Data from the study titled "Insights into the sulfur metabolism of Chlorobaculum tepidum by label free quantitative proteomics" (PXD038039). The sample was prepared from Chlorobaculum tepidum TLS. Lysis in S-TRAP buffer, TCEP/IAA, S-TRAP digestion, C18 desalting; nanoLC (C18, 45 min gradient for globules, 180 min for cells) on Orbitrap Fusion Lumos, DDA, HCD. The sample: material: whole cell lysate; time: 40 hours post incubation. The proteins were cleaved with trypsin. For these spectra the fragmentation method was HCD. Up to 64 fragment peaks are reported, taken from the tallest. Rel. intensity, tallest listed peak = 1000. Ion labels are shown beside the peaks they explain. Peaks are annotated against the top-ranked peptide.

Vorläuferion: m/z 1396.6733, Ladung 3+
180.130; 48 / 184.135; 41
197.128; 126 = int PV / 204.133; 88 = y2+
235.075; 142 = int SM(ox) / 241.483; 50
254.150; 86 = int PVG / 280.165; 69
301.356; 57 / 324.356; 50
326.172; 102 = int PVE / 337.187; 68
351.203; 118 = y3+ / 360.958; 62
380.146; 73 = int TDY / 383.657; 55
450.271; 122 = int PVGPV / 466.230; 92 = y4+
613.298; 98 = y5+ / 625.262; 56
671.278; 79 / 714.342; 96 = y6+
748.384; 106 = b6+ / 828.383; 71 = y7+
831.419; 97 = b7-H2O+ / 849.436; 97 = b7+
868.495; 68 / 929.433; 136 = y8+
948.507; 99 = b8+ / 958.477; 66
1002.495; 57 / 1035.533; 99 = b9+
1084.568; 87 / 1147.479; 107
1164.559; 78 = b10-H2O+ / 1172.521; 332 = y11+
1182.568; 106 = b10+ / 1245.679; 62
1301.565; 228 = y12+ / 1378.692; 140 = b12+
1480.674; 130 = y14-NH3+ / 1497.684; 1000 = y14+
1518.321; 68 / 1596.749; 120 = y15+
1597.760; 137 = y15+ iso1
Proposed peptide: YKEVDLTVSM(ox)PVGPVTFAVTDYYVPVEGGETNTFDFGK (prob. 90%)
Chemical formula: C192H283N41O62S
Calculated mass: 4186.9973 Da
Precursor error: +0.2 ppm
From protein: Uncharacterized protein (CT0984, Q8KDR1)
Position in protein: 88-125
Precursor neutral mass: 4186.998 Da